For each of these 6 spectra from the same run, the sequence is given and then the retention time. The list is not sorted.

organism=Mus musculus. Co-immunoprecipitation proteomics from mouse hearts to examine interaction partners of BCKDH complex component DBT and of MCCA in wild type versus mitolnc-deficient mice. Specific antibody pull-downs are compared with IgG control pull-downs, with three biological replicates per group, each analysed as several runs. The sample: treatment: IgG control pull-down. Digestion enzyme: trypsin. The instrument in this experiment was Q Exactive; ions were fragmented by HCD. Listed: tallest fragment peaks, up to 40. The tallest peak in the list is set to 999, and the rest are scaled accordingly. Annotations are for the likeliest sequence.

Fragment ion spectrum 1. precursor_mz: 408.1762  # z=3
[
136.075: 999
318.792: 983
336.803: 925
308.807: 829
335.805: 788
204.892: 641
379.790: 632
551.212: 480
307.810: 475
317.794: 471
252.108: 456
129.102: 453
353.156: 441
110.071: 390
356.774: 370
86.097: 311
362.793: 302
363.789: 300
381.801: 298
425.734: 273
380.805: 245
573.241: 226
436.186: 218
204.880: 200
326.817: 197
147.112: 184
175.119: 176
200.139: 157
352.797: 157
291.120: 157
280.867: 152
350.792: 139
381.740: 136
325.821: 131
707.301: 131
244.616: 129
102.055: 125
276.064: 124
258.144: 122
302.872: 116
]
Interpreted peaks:
m/z 147.112: y1
m/z 436.186: y3
m/z 551.212: y4
m/z 707.301: y6
m/z 252.108: b2
m/z 353.156: b3
m/z 573.241: b5
m/z 129.102: y1-H2O
m/z 258.144: y2-H2O
m/z 102.055: E immonium
m/z 110.071: H immonium
m/z 136.075: Y immonium
Peptide: HNTYGVDC[+57.0215]EK, probability 99%
Recorded at 7.4 min

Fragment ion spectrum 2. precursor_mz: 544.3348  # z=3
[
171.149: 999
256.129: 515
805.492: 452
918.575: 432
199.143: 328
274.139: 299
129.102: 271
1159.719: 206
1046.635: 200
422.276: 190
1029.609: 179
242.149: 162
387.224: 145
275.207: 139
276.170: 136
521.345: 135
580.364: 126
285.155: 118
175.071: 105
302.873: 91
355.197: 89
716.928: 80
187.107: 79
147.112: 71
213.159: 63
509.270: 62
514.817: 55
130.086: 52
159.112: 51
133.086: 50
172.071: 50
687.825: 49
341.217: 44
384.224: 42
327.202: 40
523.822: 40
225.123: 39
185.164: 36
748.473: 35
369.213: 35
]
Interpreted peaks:
m/z 147.112: y1
m/z 275.207: y2
m/z 422.276: y3
m/z 521.345: y4
m/z 748.473: y6
m/z 805.492: y7
m/z 918.575: y8
m/z 1046.635: y9
m/z 523.822: y9++
m/z 1159.719: y10
m/z 580.364: y10++
m/z 716.928: y13++
m/z 199.143: b2
m/z 129.102: y1-H2O
m/z 130.086: y1-NH3
m/z 1029.609: y9-NH3
m/z 355.197: b4-H2O
m/z 171.149: a2
m/z 159.112: internal VS-CO
m/z 172.071: internal GN
m/z 175.071: internal SS
m/z 185.164: internal VL-CO
m/z 187.107: internal VS
m/z 213.159: internal VL
m/z 242.149: internal LQ
m/z 256.129: internal VSS-H2O
m/z 274.139: internal VSS
m/z 276.170: internal FK
m/z 285.155: internal LGN
m/z 327.202: internal NIV
m/z 341.217: internal VLQ
m/z 384.224: internal GNIV
m/z 387.224: internal SSVL
Peptide: VVSSVLQLGNIVFKK, probability 99%
Recorded at 32.4 min

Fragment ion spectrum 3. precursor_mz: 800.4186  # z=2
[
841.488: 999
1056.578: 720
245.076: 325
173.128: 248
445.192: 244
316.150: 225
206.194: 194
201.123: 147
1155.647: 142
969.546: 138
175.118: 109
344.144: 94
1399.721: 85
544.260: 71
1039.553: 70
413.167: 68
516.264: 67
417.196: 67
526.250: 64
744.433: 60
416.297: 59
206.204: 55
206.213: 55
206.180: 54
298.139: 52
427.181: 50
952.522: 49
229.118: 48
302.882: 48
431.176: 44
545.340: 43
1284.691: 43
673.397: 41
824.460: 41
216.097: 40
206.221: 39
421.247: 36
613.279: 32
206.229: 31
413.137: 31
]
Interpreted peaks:
m/z 175.118: y1
m/z 416.297: y3
m/z 545.340: y4
m/z 673.397: y5
m/z 744.433: y6
m/z 841.488: y7
m/z 421.247: y7++
m/z 969.546: y8
m/z 1056.578: y9
m/z 1155.647: y10
m/z 1284.691: y11
m/z 1399.721: y12
m/z 201.123: b2
m/z 316.150: b3
m/z 445.192: b4
m/z 544.260: b5
m/z 824.460: y7-NH3
m/z 952.522: y8-NH3
m/z 1039.553: y9-NH3
m/z 298.139: b3-H2O
m/z 427.181: b4-H2O
m/z 526.250: b5-H2O
m/z 613.279: b6-H2O
m/z 173.128: a2
m/z 417.196: a4
m/z 516.264: a5
m/z 216.097: internal SQ
m/z 229.118: internal LD
m/z 245.076: internal DE
m/z 344.144: internal DEV
m/z 431.176: internal DEVS
Peptide: SLDEVSQPAQELKR, probability 99%
Recorded at 14.7 min

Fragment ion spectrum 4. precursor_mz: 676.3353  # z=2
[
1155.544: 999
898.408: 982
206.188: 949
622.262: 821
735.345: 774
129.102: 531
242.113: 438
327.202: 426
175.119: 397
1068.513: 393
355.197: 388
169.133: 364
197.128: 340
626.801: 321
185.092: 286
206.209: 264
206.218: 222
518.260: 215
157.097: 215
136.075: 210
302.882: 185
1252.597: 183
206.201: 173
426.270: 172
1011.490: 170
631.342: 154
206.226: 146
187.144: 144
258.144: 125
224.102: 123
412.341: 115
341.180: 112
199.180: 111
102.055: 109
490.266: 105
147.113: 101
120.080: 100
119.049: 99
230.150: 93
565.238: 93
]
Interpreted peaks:
m/z 175.119: y1
m/z 565.238: y4
m/z 622.262: y5
m/z 735.345: y6
m/z 898.408: y7
m/z 1011.490: y8
m/z 1068.513: y9
m/z 1155.544: y10
m/z 1252.597: y11
m/z 626.801: y11++
m/z 197.128: b2
m/z 341.180: b4
m/z 169.133: a2
m/z 157.097: internal PS-CO
m/z 185.092: internal PS
m/z 224.102: internal PSG-H2O
m/z 242.113: internal PSG
m/z 258.144: internal SGL
m/z 355.197: internal PSGL
m/z 518.260: internal PSGLY
m/z 631.342: internal PSGLYL
m/z 102.055: E immonium
m/z 136.075: Y immonium
Peptide: VPSGLYLGTC[+57.0215]ER, probability 99%
Recorded at 19.8 min

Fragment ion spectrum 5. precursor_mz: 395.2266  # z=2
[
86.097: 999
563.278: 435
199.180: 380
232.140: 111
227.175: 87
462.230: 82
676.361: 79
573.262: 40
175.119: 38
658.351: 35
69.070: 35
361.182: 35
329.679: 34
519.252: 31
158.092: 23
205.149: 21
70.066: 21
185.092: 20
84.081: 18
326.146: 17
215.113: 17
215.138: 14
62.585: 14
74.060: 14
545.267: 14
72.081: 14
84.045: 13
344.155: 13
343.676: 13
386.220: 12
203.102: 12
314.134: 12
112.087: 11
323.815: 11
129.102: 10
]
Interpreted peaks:
m/z 175.119: y1
m/z 232.140: y2
m/z 361.182: y3
m/z 462.230: y4
m/z 563.278: y5
m/z 676.361: y6
m/z 227.175: b2
m/z 158.092: y1-NH3
m/z 215.113: y2-NH3
m/z 344.155: y3-NH3
m/z 545.267: y5-H2O
m/z 658.351: y6-H2O
m/z 329.679: y6-H2O++
m/z 199.180: a2
m/z 386.220: precursor-H2O++
m/z 185.092: internal TT-H2O
m/z 203.102: internal TT
m/z 215.138: internal LT
m/z 74.060: T immonium
m/z 84.045: E-H2O immonium
m/z 86.097: L/I immonium
m/z 112.087: R-NH3 immonium
Peptide: ILTTEGR, probability 99%
Recorded at 8.0 min

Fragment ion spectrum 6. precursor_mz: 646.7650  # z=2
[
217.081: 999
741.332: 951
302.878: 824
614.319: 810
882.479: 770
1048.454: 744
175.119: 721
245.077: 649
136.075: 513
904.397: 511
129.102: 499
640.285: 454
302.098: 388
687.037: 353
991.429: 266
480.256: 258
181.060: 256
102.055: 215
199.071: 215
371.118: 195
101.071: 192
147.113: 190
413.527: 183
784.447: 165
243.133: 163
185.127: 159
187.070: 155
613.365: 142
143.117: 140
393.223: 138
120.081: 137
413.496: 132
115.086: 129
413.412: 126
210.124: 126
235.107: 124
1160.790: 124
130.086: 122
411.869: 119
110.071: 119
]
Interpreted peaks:
m/z 175.119: y1
m/z 393.223: y3
m/z 480.256: y4
m/z 640.285: y5
m/z 741.332: y6
m/z 904.397: y7
m/z 991.429: y8
m/z 1048.454: y9
m/z 245.077: b2
m/z 302.098: b3
m/z 371.118: b4-H2O
m/z 217.081: a2
m/z 187.070: internal EG
m/z 102.055: E immonium
m/z 120.081: F immonium
m/z 136.075: Y immonium
Peptide: DEGSYTC[+57.0215]SAFR, probability 99%
Recorded at 15.6 min